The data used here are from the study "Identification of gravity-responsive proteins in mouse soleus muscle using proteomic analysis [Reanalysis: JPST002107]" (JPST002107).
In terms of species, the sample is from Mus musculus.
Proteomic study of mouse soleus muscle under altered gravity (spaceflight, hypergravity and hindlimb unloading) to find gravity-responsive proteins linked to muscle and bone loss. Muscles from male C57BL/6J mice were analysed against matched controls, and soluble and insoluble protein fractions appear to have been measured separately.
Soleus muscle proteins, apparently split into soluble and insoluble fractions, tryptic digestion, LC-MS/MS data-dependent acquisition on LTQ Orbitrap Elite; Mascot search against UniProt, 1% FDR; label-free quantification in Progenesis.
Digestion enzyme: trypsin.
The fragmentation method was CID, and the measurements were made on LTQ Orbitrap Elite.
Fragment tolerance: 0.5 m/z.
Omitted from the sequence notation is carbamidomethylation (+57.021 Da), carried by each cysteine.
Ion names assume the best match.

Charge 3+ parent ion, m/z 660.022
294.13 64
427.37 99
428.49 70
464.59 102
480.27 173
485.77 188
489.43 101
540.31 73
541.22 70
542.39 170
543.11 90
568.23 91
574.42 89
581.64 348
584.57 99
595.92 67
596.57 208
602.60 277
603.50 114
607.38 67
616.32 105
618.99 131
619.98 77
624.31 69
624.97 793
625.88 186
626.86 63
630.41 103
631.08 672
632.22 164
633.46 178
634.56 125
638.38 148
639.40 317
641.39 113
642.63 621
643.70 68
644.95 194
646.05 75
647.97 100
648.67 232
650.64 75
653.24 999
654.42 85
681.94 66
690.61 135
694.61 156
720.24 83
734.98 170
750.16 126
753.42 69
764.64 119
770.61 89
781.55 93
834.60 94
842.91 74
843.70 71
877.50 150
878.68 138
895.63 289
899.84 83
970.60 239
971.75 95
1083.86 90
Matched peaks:
294.13: y2 +FK
480.27: y4 +GE
581.64: y5 +T
694.61: y6 +L
781.55: y7 +S
895.63: y8 +N
584.57: b5
770.61: b7 +SV
970.60: b9 +EA
485.77: b9++
1083.86: b10 +L
542.39: b10++
750.16: b14++
877.50: y8-H2O
595.92: y11-H2O++
753.42: b7-NH3
690.61: b13-H2O++
971.75: b9 isotope
Proposed peptide: [Carbamyl]-AVEKLSVEALNSLTGEFK
Conf.: uncertain, 50%
Other candidates: AVEK[Carbamyl]LSVEALNSLTGEFK (outside chance, 30%)
These differ only in where the modification sits.
Protein's organism: Mus musculus